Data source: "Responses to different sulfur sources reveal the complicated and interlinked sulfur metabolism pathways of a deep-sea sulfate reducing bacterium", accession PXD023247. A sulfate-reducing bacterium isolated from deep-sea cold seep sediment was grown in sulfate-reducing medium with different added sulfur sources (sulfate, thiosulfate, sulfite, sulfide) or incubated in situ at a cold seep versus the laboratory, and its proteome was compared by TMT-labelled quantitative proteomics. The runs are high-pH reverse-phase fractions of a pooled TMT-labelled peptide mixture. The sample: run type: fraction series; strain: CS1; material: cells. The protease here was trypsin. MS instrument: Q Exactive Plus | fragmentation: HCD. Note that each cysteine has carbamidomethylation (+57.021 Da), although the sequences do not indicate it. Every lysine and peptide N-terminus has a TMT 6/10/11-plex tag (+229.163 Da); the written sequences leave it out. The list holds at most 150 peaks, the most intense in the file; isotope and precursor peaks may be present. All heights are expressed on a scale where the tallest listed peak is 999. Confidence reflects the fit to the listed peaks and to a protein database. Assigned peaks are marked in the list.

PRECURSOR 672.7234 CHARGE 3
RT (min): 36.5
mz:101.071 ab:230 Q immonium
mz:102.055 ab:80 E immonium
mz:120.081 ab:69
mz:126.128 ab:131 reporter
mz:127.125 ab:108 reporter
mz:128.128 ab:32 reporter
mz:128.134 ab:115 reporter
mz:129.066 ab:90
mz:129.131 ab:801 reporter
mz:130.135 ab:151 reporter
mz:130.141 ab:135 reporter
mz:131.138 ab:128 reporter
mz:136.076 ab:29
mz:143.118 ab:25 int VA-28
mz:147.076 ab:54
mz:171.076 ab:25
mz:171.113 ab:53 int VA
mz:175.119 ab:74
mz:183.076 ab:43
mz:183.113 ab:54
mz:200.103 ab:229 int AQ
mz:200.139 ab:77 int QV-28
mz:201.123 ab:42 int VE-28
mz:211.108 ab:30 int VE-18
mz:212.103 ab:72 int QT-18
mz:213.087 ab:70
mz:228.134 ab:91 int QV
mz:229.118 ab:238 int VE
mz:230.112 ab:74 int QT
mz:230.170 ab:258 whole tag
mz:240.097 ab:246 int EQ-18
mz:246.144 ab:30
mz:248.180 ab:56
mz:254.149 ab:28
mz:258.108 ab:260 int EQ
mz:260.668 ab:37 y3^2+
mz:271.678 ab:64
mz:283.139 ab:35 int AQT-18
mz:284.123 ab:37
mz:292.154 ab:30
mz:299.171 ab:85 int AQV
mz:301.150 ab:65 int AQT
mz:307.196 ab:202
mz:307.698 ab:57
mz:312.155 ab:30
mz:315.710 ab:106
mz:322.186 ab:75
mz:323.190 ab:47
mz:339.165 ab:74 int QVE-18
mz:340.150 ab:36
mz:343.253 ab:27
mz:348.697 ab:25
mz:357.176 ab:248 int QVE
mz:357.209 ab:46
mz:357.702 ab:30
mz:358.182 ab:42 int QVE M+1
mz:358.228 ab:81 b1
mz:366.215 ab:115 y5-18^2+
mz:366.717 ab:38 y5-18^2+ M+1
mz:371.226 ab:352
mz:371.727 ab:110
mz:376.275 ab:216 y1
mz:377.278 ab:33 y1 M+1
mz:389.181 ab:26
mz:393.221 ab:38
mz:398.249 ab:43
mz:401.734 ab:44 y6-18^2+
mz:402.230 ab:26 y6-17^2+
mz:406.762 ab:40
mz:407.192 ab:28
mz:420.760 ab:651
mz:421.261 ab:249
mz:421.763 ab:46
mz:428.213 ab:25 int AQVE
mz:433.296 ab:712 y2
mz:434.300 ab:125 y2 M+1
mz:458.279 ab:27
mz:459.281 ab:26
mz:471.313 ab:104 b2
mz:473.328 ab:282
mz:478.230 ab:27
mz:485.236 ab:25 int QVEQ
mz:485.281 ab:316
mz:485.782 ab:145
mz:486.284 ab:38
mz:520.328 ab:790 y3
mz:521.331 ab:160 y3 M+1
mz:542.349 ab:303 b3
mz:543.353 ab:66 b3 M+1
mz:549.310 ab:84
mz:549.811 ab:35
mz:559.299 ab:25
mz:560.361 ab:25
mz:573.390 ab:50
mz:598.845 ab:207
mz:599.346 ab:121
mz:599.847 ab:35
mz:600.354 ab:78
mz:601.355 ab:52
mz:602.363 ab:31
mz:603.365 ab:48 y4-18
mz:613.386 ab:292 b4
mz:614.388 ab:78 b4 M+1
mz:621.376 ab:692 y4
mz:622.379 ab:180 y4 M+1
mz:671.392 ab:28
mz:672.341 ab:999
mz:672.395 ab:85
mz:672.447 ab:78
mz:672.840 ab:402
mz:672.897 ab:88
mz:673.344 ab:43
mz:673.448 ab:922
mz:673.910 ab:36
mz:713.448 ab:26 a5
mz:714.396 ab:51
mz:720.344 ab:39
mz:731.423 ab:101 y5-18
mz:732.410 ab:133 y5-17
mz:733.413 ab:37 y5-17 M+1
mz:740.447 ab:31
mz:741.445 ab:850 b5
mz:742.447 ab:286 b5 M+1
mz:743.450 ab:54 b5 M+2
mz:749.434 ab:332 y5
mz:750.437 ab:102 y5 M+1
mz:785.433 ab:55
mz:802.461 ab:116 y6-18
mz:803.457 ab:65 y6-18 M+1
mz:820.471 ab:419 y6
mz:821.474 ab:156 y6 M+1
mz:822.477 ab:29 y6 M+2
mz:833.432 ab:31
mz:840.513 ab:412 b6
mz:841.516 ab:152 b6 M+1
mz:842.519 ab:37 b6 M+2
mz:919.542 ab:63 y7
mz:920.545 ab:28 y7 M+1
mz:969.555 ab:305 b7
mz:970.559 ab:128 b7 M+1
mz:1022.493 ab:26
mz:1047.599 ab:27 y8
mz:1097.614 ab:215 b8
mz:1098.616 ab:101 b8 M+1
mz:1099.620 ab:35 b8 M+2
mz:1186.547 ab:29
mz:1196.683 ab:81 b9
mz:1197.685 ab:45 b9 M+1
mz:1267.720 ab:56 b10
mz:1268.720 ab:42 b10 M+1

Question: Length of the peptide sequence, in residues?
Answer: 15 residues in total.

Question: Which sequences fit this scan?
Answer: QLAAQVEQVAQTSGK (confident)

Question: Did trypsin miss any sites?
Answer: Zero missed sites.

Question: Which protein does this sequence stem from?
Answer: DUF6651 domain-containing protein (E8L03_00410, A0ABX6NA59), residues 64 to 78 (shared; other genes: 1).